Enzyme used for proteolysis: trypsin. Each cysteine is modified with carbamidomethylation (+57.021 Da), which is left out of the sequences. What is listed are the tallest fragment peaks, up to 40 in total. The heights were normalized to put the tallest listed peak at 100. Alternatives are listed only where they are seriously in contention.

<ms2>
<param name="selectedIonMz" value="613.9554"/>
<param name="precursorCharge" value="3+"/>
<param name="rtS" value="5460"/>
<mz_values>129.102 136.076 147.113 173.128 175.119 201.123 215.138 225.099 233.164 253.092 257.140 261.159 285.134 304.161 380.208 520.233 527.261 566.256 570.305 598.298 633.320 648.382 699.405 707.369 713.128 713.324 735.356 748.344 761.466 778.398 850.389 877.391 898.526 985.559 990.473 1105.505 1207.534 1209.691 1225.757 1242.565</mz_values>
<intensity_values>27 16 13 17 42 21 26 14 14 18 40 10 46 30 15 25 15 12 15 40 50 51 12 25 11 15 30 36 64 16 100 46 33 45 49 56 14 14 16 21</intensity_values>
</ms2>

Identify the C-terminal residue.
That is arginine (R).

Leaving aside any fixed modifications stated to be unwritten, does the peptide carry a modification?
No, none to report.

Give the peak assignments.
173.128 int. IS-CO; 175.119 y1; 201.123 int. IS; 225.099 int. HD-CO; 233.164 int. FL-CO; 253.092 int. HD; 257.140 a2; 261.159 int. FL; 285.134 b2; 304.161 y2; 380.208 b3-H2O; 520.233 y4; 527.261 b4; 570.305 a5; 598.298 b5; 633.320 y5; 735.356 b6; 748.344 y6; 850.389 b7; 877.391 y7; 990.473 y8; 1105.505 y9; 1207.534 b10; 1242.565 y10

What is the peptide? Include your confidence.
HFLEAHDLEDISEER (very strong)
Looks chimeric with: ELSHLNVFLR [z=2] - 648.382 y5; 761.466 y6; 898.526 y7; 985.559 y8